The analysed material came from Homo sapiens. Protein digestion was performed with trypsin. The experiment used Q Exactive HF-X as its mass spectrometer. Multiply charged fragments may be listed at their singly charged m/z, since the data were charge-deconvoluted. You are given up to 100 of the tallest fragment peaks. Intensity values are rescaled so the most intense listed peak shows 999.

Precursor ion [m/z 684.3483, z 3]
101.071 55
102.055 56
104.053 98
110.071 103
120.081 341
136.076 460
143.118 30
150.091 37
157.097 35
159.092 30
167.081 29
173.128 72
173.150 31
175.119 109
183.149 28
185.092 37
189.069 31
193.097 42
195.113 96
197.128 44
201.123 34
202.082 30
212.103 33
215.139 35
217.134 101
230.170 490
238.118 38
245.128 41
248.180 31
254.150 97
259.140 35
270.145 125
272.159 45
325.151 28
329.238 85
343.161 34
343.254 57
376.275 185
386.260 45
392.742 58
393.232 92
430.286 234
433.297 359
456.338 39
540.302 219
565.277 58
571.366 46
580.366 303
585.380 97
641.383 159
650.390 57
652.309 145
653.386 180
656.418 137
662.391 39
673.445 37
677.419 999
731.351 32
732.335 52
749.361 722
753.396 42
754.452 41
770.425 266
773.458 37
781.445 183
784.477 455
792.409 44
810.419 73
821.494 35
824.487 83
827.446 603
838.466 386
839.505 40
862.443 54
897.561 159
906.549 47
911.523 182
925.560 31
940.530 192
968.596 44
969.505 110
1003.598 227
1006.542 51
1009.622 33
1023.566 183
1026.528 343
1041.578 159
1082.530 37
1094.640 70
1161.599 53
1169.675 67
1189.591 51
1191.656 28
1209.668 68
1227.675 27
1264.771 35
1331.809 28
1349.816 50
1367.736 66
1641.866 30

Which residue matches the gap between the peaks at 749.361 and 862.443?
The two peaks differ by 113.082; this matches leucine or isoleucine (L/I), residue mass 113.084.

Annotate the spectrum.
175.119 → y1
565.277 → y5
652.309 → y6
749.361 → y7
862.443 → y8
1082.530 → y10
393.232 → b1
540.302 → b2
653.386 → b3
781.445 → b4
838.466 → b5
969.505 → b6
1026.528 → b7
1189.591 → b8
259.140 → y2-NH3
731.351 → y7-H2O
732.335 → y7-NH3
1161.599 → a8
343.161 → internal PSAS
101.071 → imm(Q)
104.053 → imm(M)
120.081 → imm(F)
136.076 → imm(Y)
230.170 → intact tag

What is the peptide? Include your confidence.
(tmt)-YFLQGMGYIPSASMTR
Probability: 99%
Competing matches: n/a

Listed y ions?
y1, y5, y6, y7, y8 and y10.

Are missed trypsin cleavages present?
No, none.

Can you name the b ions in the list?
b1, b2, b3, b4, b5, b6, b7 and b8.

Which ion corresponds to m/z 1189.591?
The signal at m/z 1189.591 corresponds to b8, namely the first 8 residues (YFLQGMGY), charge 1+.